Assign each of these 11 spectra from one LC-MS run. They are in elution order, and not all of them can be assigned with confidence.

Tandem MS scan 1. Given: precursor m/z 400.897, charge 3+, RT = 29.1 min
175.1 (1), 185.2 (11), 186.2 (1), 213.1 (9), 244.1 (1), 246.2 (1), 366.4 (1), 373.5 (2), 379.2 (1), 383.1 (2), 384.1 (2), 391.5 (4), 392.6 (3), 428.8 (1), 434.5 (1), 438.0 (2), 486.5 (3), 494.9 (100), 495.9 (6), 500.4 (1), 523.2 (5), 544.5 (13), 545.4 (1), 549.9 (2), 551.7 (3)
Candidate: LVNEEELKAR (firm, 98%)
Ion assignments: 438.0 (y7 2+), 494.9 (y8 2+), 544.5 (y9 2+), 213.1 (b2), 185.2 (a2)

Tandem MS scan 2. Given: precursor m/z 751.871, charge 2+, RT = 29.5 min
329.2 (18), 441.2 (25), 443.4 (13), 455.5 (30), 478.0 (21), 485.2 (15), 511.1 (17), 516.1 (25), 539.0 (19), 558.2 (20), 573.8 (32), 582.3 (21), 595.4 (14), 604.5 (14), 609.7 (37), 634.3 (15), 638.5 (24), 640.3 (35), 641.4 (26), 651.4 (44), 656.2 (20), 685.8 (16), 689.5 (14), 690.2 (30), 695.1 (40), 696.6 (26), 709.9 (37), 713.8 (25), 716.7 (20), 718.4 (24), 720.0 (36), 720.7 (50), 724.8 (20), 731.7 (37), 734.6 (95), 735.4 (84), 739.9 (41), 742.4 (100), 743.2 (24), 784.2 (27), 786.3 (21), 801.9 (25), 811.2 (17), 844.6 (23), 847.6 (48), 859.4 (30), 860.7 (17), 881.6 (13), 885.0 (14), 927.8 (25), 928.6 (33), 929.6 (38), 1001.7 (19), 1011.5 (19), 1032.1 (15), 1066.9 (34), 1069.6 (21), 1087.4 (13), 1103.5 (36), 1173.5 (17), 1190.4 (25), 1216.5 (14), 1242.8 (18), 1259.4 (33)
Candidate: no reliable match

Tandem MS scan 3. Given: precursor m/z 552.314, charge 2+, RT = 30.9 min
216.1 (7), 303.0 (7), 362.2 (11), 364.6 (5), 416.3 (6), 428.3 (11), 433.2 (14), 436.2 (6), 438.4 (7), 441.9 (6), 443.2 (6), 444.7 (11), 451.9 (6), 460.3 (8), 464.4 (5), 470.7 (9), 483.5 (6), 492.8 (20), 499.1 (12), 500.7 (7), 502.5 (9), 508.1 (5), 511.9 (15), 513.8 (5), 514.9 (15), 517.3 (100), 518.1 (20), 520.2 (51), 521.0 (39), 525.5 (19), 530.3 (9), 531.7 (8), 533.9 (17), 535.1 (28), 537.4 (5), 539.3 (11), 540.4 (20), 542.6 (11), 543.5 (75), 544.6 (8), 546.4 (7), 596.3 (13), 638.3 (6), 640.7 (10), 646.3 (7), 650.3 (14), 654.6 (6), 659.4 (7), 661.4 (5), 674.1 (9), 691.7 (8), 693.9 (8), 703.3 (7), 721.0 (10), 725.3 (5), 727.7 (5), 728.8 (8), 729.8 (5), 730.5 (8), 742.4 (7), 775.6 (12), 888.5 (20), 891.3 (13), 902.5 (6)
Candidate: TNSAAILASQK (good, 90%)
Ion assignments: 362.2 (y3), 433.2 (y4), 546.4 (y5), 659.4 (y6), 730.5 (y7), 888.5 (y9), 216.1 (b2), 303.0 (b3), 742.4 (b8), 416.3 (y4-NH3), 540.4 (b6-H2O), 725.3 (b8-NH3), 543.5 (prec-H2O 2+)

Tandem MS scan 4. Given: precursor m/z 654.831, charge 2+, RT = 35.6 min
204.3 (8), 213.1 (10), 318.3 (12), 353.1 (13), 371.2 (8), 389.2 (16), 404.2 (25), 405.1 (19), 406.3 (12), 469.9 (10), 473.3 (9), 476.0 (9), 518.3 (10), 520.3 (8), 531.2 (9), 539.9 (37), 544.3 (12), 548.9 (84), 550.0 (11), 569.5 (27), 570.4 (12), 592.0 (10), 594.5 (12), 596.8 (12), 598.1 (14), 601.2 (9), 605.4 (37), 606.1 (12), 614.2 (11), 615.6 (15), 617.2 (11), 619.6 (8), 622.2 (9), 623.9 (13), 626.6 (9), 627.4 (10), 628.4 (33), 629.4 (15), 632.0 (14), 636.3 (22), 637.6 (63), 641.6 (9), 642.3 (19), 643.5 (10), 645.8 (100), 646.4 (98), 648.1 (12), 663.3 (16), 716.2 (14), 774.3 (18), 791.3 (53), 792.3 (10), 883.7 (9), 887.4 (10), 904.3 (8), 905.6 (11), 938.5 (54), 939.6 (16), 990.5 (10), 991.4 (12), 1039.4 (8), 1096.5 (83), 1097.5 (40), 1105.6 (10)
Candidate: unidentified

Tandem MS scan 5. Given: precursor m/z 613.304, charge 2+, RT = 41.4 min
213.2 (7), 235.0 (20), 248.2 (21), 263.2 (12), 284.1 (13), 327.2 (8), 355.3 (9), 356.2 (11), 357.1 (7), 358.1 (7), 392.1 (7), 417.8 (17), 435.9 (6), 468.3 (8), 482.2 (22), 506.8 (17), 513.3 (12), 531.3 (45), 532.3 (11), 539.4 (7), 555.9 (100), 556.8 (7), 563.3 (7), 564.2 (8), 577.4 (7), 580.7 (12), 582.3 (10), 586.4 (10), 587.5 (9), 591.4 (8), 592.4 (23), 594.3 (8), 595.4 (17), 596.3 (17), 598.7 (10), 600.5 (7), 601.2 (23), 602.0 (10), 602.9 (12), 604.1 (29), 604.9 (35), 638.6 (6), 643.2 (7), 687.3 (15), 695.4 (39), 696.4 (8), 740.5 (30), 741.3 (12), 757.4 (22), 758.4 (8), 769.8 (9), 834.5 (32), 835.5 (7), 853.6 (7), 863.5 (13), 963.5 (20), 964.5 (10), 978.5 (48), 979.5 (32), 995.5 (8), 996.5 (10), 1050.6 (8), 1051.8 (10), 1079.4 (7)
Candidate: DFEFRPGETK (firm, 98%)
Ion assignments: 248.2 (y2), 531.3 (y5), 687.3 (y6), 834.5 (y7), 417.8 (y7 2+), 963.5 (y8), 482.2 (y8 2+), 555.9 (y9 2+), 263.2 (b2), 392.1 (b3), 539.4 (b4), 695.4 (b5), 978.5 (b8), 513.3 (y5-H2O), 532.3 (y5 M+1), 696.4 (b5 M+1), 835.5 (y7 M+1), 964.5 (y8 M+1), 979.5 (b8 M+1)

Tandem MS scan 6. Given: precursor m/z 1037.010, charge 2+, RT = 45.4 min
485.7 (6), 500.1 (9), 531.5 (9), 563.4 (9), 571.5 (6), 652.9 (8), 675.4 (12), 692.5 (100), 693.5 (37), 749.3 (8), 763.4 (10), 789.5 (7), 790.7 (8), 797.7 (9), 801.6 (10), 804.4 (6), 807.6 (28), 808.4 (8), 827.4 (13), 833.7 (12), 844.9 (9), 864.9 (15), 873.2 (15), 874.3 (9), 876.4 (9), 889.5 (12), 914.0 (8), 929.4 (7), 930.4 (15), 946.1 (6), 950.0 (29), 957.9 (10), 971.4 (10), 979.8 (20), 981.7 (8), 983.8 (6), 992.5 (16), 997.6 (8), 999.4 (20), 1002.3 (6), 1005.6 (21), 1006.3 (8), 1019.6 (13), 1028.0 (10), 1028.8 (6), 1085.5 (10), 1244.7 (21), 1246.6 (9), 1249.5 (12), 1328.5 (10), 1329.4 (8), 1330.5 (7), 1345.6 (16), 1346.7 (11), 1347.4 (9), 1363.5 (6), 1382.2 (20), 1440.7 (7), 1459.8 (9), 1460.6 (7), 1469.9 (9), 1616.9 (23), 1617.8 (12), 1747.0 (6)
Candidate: TNIGAGTITC[Carbamidomethyl]NYDGANKFR (firm, 99%)
Ion assignments: 692.5 (y6), 807.6 (y7), 1244.7 (y10), 1345.6 (y11), 1616.9 (y14), 873.2 (y16 2+), 675.4 (y6-NH3), 789.5 (y7-H2O), 1440.7 (y12-H2O), 1028.0 (prec-H2O 2+), 693.5 (y6 M+1), 1346.7 (y11 M+1), 1617.8 (y14 M+1)

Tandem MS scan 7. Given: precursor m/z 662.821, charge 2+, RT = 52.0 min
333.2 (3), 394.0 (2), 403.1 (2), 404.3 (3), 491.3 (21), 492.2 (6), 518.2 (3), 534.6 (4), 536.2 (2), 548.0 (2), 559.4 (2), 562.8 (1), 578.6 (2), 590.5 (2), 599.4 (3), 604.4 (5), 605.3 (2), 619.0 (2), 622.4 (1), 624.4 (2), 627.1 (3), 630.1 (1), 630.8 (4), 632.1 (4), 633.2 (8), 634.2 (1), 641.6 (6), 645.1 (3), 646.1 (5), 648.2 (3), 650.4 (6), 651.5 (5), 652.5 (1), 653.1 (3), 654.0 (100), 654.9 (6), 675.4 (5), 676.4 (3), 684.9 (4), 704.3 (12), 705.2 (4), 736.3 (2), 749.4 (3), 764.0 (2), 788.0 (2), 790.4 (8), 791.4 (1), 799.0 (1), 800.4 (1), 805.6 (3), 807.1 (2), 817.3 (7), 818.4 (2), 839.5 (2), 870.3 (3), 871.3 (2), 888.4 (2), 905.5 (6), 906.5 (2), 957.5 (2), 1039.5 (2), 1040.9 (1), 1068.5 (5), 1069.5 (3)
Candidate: QQYDDAISAWK (firm, 99%)
Ion assignments: 333.2 (y2), 404.3 (y3), 491.3 (y4), 604.4 (y5), 675.4 (y6), 790.4 (y7), 905.5 (y8), 1068.5 (y9), 403.1 (b3-NH3), 518.2 (b4-NH3), 633.2 (b5-NH3), 704.3 (b6-NH3), 817.3 (b7-NH3), 654.0 (prec-H2O 2+), 492.2 (y4 M+1), 605.3 (y5 M+1), 634.2 (b5-NH3 M+1), 676.4 (y6 M+1), 705.2 (b6-NH3 M+1), 791.4 (y7 M+1), 818.4 (b7-NH3 M+1), 906.5 (y8 M+1), 1069.5 (y9 M+1)

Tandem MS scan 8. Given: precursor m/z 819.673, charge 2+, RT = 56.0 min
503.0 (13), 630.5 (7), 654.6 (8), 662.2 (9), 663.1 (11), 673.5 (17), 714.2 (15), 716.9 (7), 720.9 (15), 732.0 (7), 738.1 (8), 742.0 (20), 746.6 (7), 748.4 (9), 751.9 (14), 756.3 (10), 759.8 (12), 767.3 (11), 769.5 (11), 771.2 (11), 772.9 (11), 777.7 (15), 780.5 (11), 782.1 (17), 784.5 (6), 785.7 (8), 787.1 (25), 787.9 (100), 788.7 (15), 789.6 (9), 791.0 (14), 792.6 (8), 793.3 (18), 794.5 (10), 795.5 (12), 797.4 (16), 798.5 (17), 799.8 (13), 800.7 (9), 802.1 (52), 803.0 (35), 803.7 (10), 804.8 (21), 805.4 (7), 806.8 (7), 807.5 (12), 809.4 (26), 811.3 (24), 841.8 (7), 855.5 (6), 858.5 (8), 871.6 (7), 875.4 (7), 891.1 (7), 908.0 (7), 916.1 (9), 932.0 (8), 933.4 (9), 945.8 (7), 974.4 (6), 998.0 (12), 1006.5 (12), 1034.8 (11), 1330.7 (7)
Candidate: no reliable match

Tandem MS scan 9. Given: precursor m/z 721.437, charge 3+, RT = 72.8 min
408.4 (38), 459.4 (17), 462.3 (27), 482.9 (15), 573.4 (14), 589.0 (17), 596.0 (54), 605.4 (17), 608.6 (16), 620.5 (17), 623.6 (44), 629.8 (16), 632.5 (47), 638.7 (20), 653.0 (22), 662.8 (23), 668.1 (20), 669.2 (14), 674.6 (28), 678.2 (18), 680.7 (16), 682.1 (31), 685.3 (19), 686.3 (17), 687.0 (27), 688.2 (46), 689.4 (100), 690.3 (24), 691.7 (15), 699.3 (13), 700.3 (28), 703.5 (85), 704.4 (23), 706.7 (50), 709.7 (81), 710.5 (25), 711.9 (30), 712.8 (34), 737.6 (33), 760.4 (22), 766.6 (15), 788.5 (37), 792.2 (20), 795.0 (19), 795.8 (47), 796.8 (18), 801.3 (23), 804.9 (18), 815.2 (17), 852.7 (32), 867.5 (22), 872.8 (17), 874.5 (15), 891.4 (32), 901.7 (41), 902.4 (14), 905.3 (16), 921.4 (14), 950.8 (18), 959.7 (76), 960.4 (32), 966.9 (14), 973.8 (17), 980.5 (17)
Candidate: VLAGELAGRLPIIAVGGITEGR (tentative, 45%)
Ion assignments: 462.3 (y4), 632.5 (y6), 689.4 (y7), 788.5 (y8), 867.5 (b9), 980.5 (b10), 596.0 (b12 2+), 688.2 (b14 2+), 737.6 (b15 2+), 901.7 (b19 2+), 690.3 (y7 M+1)

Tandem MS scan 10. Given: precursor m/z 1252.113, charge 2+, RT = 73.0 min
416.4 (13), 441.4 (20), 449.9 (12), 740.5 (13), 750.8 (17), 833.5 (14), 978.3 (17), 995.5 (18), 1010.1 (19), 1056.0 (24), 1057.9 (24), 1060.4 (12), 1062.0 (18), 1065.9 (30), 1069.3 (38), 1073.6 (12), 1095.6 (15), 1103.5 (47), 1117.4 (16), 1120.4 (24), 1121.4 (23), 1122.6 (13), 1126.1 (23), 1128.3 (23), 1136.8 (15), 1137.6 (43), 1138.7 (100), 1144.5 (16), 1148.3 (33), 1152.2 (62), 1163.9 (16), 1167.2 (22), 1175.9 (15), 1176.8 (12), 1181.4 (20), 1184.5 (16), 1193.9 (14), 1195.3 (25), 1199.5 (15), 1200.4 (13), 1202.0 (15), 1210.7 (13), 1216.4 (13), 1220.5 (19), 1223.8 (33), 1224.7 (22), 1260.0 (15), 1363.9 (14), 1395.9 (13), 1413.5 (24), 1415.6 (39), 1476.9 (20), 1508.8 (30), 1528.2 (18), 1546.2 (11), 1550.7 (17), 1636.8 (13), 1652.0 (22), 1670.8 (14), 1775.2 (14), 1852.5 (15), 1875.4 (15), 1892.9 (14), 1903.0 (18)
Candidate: unidentified

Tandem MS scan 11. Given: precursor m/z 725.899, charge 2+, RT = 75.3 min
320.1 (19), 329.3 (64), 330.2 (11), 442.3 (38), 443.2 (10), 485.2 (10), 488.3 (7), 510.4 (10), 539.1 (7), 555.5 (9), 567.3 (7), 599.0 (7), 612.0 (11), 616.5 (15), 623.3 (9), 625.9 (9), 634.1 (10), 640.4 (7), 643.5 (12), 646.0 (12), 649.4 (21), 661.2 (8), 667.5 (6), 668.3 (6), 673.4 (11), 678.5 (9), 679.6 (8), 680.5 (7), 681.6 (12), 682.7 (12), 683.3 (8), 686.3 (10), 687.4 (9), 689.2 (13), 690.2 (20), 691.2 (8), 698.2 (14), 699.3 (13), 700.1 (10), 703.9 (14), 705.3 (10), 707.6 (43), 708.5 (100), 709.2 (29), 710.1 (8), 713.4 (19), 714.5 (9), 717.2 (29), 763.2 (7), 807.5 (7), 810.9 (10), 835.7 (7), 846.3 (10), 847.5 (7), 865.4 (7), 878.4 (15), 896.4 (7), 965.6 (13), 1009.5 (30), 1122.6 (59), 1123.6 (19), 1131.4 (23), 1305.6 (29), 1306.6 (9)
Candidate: no reliable match

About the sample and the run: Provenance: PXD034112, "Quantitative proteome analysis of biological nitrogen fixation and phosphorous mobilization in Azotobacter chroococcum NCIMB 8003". The peptides result from digestion with trypsin. Fragmentation: CID; instrument: Orbitrap Fusion. Expect fragment mass errors of up to 0.5 m/z.